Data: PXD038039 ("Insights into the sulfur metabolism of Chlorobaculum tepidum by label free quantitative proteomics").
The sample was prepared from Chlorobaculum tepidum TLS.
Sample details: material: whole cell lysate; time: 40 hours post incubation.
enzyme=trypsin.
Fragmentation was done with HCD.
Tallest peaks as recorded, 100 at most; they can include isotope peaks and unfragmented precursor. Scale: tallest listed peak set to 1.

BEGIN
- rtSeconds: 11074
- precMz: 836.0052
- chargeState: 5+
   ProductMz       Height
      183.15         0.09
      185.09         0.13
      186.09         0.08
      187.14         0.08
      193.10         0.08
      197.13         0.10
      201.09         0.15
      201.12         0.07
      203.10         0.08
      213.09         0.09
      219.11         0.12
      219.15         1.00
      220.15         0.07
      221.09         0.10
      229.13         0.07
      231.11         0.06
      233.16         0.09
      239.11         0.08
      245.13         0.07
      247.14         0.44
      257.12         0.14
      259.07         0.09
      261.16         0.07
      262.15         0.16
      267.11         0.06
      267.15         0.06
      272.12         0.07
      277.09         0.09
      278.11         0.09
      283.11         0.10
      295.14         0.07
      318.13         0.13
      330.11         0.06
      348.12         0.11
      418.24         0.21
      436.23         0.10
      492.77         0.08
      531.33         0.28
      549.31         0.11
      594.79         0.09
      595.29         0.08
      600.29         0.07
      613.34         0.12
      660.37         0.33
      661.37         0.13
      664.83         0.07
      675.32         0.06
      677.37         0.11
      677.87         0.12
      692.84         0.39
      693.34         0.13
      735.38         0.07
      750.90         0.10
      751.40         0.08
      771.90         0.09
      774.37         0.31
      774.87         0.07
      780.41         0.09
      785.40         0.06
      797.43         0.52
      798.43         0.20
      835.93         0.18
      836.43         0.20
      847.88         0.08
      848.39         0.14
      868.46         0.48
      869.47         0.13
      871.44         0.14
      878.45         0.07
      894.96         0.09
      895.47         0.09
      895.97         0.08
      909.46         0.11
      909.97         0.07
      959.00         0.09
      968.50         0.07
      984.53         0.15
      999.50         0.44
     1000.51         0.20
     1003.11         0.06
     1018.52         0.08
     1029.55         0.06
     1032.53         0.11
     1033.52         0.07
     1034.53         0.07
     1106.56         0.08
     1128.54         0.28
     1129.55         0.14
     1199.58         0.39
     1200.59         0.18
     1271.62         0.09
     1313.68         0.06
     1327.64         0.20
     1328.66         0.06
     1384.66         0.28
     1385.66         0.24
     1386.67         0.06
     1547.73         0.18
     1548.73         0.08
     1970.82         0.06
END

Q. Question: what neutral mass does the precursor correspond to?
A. Taking the proton mass 1.00728 off the m/z and then multiplying by 5 gives 4174.990 Da.

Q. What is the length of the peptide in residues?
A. 38 residues in total.

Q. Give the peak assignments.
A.
* 262.15 = y2 +SR
* 418.24 = y4 +GV
* 531.33 = y5 +L
* 660.37 = y6 +E
* 797.43 = y7 +H
* 868.46 = y8 +A
* 999.50 = y9 +M
* 1128.54 = y10 +E
* 1199.58 = y11 +A
* 600.29 = y11++
* 1327.64 = y13 +GA
* 1384.66 = y14 +G
* 692.84 = y14++
* 1547.73 = y15 +Y
* 774.37 = y15++
* 847.88 = y16++ +M[Oxidation]
* 247.14 = b2 +FV
* 894.96 = b16++
* 959.00 = b17++ +Q
* 1032.53 = b18++ +F
* 245.13 = y2-NH3
* 219.15 = a2
* 185.09 = DP-CO internal
* 186.09 = GGA internal
* 193.10 = YG-CO internal
* 197.13 = PV internal
* 201.09 = AE internal
* 201.12 = VT internal
* 203.10 = TT internal
* 213.09 = DP internal
* 219.11 = FA internal
* 221.09 = YG internal
* 229.13 = QQ-CO internal
* 239.11 = HE-CO internal
* 257.12 = QQ internal
* 259.07 = EM[Oxidation]-H2O internal
* 267.11 = HE internal
* 267.15 = FF-CO internal
* 272.12 = AAE internal
* 277.09 = EM[Oxidation] internal
* 278.11 = YGG internal
* 295.14 = FF internal
* 318.13 = TTD internal
* 330.11 = AEM[Oxidation]-H2O internal
* 348.12 = AEM[Oxidation] internal
* 220.15 = a2 isotope
* 661.37 = y6 isotope
* 693.34 = y14++ isotope
* 774.87 = y15++ isotope
* 798.43 = y7 isotope
* 848.39 = y16++ isotope
* 869.47 = y8 isotope
* 895.47 = b16++ isotope
* 895.97 = b16++ 2nd isotope
* 1000.51 = y9 isotope
* 1129.55 = y10 isotope
* 1200.59 = y11 isotope
* 1328.66 = y13 isotope
* 1385.66 = y14 isotope
* 1386.67 = y14 2nd isotope
* 1548.73 = y15 isotope

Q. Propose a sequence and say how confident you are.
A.
* FVTTDPVSAHELHLLQQFFAAEM[Oxidation]YGGAAEMAHELGVSR (0.99)

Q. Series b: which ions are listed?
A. b2, b16, b17 and b18.

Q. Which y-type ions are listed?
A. y2, y4, y5, y6, y7, y8, y9, y10, y11, y13, y14, y15 and y16.

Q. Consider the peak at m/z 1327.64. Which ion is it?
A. The m/z 1327.64 peak is y13, meaning the last 13 residues (GAAEMAHELGVSR), charge 1+.

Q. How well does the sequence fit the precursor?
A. Calculation gives m/z 836.0049, hence an error of +0.4 ppm.